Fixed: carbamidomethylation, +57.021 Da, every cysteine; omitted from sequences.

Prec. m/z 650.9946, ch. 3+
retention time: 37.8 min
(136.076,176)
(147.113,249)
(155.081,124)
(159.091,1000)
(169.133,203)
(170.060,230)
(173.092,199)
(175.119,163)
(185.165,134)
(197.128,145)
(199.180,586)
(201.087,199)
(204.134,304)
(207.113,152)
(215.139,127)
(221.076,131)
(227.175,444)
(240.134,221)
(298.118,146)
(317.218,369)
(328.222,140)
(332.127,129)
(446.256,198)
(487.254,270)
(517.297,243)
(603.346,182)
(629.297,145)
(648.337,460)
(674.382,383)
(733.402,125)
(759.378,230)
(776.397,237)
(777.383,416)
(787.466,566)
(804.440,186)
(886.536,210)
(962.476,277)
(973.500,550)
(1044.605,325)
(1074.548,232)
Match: EAFDKEGVIWQMAELGK
Chance of being right: 0.99
Not ruled out: -
Theoretical neutral mass: 1949.9557 Da
Precursor mass error: +3.2 ppm
Matched intensity: 36%
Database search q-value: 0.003
Peaks accounted for:
mz,ion
147.11,y1
159.09,Imm-W
173.09,a2
201.09,b2
204.13,y2
317.22,y3
332.13,int(MAE)
446.26,y4
517.30,y5
648.34,y6
776.40,y7
962.48,y8
Probable second peptide in the scan: GTVGTVIASLVER/2 at m/z 651.37, with y1 175.12, y5 603.35, y6 674.38, y7 787.47, y8 886.54, y10 1044.61

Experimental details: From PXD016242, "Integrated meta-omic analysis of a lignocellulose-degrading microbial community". Protease for the digest: trypsin. Spectra from Q Exactive, fragmentation method HCD.